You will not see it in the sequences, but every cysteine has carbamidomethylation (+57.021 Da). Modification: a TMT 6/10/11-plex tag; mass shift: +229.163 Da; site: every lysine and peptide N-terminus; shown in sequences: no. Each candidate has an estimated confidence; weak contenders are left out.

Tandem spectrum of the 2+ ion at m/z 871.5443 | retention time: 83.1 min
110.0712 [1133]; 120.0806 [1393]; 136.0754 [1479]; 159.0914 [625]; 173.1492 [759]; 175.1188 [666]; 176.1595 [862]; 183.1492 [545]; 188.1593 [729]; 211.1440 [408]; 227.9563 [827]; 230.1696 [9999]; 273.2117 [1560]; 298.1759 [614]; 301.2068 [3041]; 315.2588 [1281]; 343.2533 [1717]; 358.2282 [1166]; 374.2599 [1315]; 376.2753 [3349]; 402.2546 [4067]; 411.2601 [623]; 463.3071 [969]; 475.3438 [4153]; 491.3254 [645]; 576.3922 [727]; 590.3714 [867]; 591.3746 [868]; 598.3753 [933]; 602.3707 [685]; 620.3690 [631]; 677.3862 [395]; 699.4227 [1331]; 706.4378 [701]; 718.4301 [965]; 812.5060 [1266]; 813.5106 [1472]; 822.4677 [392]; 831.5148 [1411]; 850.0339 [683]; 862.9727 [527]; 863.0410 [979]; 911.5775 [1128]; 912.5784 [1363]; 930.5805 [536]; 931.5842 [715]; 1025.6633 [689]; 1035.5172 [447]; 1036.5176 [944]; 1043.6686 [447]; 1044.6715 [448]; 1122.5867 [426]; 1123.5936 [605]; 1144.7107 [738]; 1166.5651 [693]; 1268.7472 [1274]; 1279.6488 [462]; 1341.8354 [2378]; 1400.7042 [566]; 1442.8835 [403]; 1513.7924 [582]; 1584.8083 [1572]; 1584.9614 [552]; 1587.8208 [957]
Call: ATPVTLVLQDVK
Confidence in the match: almost certain
Other possibilities: none found
Monoisotopic mass: 1741.0755 Da; Intensity explained: 53%; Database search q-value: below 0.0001; Measured neutral mass: 1741.074 Da; Order not shown by the fragments: P3-V4
Identified fragments: cleaved tag 230.1696, a1 273.2117, TPV internal 298.1759, b1 301.2068, a2 374.2599, y1 376.2753, b2 402.2546, PVTL internal 411.2601, y2 475.3438, y3 590.3714, b4 598.3753, b5 699.4227, y4 718.4301, b6 812.5060, y5 831.5148, b7 911.5775, y6-H2O 912.5784, y6 930.5805, y7-H2O 1025.6633, y7 1043.6686, y7+i 1044.6715, y8 1144.7107

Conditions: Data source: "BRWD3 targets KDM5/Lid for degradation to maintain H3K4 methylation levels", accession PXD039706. The biological material was derived from Drosophila melanogaster. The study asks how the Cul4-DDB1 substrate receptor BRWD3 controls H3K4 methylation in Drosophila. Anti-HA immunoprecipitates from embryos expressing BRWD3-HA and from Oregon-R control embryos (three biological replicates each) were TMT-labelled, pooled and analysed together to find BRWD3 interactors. Experimental condition: material: embryos; time: 18-24 h after egg laying; extract: anti-HA immunoprecipitation; mixed conditions: BRWD3-HA IP and Oregon-R control IP, 3 replicates each. Enzymatic digestion was performed using trypsin. The mass spectrometer used was Orbitrap Fusion, with HCD as the fragmentation method.